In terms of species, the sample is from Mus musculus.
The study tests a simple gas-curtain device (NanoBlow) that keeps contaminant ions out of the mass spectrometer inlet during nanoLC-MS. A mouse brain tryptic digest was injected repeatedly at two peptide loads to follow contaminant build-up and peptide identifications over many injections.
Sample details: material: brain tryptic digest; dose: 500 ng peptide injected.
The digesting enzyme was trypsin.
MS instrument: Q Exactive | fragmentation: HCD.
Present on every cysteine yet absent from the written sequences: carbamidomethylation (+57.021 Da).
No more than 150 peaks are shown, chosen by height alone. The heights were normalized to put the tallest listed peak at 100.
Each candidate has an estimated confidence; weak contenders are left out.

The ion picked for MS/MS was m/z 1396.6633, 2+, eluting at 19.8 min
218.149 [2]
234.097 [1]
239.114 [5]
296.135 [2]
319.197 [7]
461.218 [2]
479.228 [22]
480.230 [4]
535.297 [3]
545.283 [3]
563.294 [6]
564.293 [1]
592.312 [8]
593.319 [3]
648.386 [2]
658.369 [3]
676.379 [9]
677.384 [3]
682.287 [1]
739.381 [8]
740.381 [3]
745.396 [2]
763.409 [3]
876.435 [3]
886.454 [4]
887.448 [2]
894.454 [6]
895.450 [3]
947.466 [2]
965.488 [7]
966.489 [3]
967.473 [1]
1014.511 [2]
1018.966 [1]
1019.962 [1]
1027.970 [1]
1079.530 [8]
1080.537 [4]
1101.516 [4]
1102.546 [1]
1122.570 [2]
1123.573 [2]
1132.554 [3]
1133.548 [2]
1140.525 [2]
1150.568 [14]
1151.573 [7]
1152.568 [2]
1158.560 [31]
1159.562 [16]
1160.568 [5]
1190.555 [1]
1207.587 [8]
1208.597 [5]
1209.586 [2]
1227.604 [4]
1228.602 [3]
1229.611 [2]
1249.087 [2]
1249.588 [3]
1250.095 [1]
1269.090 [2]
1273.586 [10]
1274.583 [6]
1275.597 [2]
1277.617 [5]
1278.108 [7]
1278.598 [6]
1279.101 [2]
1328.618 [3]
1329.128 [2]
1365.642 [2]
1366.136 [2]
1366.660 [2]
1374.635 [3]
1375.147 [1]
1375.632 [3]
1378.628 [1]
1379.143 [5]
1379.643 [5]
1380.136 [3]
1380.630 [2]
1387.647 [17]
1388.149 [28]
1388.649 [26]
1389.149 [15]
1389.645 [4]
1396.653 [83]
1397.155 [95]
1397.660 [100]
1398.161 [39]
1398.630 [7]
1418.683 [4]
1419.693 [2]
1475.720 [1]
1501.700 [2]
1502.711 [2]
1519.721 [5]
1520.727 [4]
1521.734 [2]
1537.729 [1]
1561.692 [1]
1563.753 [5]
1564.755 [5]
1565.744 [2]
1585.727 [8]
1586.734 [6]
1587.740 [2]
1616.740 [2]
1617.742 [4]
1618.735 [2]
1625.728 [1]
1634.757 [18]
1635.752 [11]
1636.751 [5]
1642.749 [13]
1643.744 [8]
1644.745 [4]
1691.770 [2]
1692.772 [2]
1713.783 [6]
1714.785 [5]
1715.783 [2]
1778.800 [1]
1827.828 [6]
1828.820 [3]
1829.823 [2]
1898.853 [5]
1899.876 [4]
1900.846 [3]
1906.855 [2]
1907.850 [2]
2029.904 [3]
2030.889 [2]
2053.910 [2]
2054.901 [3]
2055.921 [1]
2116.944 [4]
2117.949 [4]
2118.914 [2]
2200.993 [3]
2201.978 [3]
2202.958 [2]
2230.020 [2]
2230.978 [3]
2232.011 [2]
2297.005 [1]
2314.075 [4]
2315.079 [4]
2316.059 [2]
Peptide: HTGPGILSMANAGPNTN(deam)GSQFFICTAK
Estimated confidence: confident
Modifications: deamidation on N17
Chemical formula: C120H186N34O39S2
Mass error: +2.2 ppm
Matched intensity: 88%
Bond coverage: 21 of 26
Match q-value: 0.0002
Precursor neutral mass: 2791.312 Da
Order not fixed by the main ion series: H1-T2, P4-I6, P14-N15, A26-K27
Explained peaks:
1397.660	precursor++ M+2
1397.155	precursor++ M+1
1396.653	precursor++
1398.161	precursor++ M+3
1158.560	y10
1388.149	precursor-H2O++ M+1
1388.649	precursor-H2O++ M+2
479.228	y4
1634.757	b17
1387.647	precursor-H2O++
1159.562	y10 M+1
1389.149	precursor-H2O++ M+3
1150.568	b12
1642.749	y15
1635.752	b17 M+1
1273.586	y11
676.379	b7
1585.727	y14
592.312	y5
1079.530	b11
1643.744	y15 M+1
1207.587	b13
739.381	y6
965.488	b10
1278.108	y25++ M+1
1151.573	b12 M+1
319.197	y3
1274.583	y11 M+1
1713.783	y16
1586.734	y14 M+1
563.294	b6
894.454	b9
1827.828	y17
1714.785	y16 M+1
1277.617	y25++
239.114	b2
1519.721	b16
1898.853	y18
1160.568	y10 M+2
1636.751	b17 M+2
1208.597	b13 M+1
886.454	y7
1080.537	b11 M+1
2315.079	b23 M+1
1520.727	b16 M+1
480.230	y4 M+1
2314.075	b23
2117.949	y20 M+1
1644.745	y15 M+2
2116.944	y20
1418.683	b15
1617.742	b17-NH3
1828.820	y17 M+1
895.450	b9 M+1
545.283	b6-H2O
1249.588	y24++ M+1
1374.635	y12
966.489	b10 M+1
2200.993	b22
535.297	a6
658.369	b7-H2O
2201.978	b22 M+1
1132.554	b12-H2O
593.319	y5 M+1
677.384	b7 M+1
876.435	b9-H2O
1375.632	y12 M+1
763.409	b8
740.381	y6 M+1
2029.904	y19
648.386	a7
1014.511	y8
2230.020	y21
1587.740	y14 M+2
1616.740	b17-H2O
1249.087	y24++
1275.597	y11 M+2
1829.823	y17 M+2
218.149	y2
1906.855	b20
1122.570	a12
296.135	b3
1715.783	y16 M+2
947.466	b10-H2O
745.396	b8-H2O
1269.090	y25-NH3++
1907.850	b20 M+1
1123.573	a12 M+1
1691.770	b18
1692.772	b18 M+1
1521.734	b16 M+2
1419.693	b15 M+1
461.218	y4-H2O
1152.568	b12 M+2
1133.548	b12-H2O M+1
1618.735	b17-NH3 M+1
1250.095	y24++ M+2
564.293	b6 M+1
1018.966	b21-NH3++
1778.800	b19
1625.728	y15-NH3
1190.555	b13-NH3